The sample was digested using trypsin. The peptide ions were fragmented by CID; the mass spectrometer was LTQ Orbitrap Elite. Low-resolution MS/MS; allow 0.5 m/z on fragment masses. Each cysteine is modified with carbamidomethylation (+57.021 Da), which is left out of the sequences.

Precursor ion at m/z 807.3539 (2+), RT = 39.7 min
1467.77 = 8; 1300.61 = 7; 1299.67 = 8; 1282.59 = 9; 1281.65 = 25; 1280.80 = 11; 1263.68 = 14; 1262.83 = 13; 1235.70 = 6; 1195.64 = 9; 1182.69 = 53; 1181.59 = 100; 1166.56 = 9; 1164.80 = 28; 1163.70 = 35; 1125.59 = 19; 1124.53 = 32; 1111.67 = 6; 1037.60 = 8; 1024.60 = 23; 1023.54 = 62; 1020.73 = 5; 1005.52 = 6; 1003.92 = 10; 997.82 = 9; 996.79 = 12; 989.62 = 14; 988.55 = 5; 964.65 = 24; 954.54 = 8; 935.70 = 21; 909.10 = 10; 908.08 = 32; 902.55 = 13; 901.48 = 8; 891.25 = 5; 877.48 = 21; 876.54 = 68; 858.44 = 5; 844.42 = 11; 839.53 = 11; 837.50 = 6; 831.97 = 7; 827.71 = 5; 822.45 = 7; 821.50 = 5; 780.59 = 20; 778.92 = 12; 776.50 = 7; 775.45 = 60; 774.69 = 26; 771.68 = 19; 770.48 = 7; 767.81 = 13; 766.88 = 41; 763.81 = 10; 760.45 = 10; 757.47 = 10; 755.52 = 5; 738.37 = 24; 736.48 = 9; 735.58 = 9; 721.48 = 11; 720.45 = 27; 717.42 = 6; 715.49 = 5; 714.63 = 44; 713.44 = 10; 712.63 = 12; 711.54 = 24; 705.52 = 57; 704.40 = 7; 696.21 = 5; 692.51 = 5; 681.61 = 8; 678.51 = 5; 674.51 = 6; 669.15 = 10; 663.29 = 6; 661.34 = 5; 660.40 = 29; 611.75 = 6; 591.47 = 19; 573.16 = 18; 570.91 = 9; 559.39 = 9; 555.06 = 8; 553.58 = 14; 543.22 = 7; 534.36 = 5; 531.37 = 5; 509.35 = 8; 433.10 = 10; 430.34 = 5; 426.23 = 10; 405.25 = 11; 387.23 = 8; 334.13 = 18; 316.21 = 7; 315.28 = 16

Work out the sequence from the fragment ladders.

Precursor at m/z 807.3539 and 2+, hence neutral mass 1612.693 Da.

y ladder from the C-terminus, baseline water + proton = 19.018:
y(n) 315.28: +296.26 = an unassigned stretch
y(n) 430.34: +115.06 = D
y(n) 559.39: +129.05 = E
y(n) 660.40: +101.01 = T
y(n) 775.45: +115.05 = D
y(n) 876.54: +101.09 = T
y(n) 1023.54: +147.00 = F
y(n) 1124.53: +100.99 = T
y(n) 1181.59: +57.06 = G
y(n) 1280.80: +99.21 = V
Last y ion to MH+: 332.90 = maybe F + W, or M(+15.99) + W; order not shown

b ions in order from the N-terminus, measured from a proton (1.007):
b(n) 334.13: +333.12 = maybe F + W, or M(+15.99) + W; order not shown
b(n) 433.10: +98.97 = V
b(n) 738.37: +305.27 = an unassigned stretch
b(n) 839.53: +101.16 = T
b(n) 954.54: +115.01 = D
b(n) 1299.67: +345.13 = an unassigned stretch
b(n) 1467.77: +168.10 = maybe A + P; order not shown
Mass difference, last b ion to MH+ minus H2O: 127.92 = K/Q

These singly charged ions give only part of the sequence: <gap 333.12>VGTFTDTED<gap 168.10>(K/Q).

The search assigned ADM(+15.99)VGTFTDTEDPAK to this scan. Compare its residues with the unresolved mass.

Gap 333.12 -> ADM(+15.99) (333.099)
Gap 168.10 -> PA (168.090)
The whole peptide comes to 1612.693 Da, against 1612.693 measured.

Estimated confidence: 0.99
What each peak is: 315.28 -> y3+, 334.13 -> b3+, 405.25 -> a4+, 430.34 -> y4+, 433.10 -> b4+, 559.39 -> y5+, 591.47 -> y11++ or b6+, 660.40 -> y6+, 661.34 -> y6+ isotope, 705.52 -> y13-H2O++, 714.63 -> y13++, 720.45 -> b7-H2O+, 721.48 -> b7-H2O+ isotope, 738.37 -> b7+, 775.45 -> y7+, 776.50 -> y7+ isotope, 821.50 -> b8-H2O+, 822.45 -> b8-NH3+, 839.53 -> b8+, 858.44 -> y8-H2O+, 876.54 -> y8+, 877.48 -> y8+ isotope, 954.54 -> b9+, 1005.52 -> y9-H2O+, 1023.54 -> y9+, 1024.60 -> y9+ isotope, 1124.53 -> y10+, 1125.59 -> y10+ isotope, 1166.56 -> b11-H2O+, 1181.59 -> y11+, 1182.69 -> y11+ isotope, 1263.68 -> y12-NH3+, 1280.80 -> y12+, 1281.65 -> b12-H2O+, 1282.59 -> b12-H2O+ isotope, 1299.67 -> b12+, 1300.61 -> b12+ isotope, 1467.77 -> b14+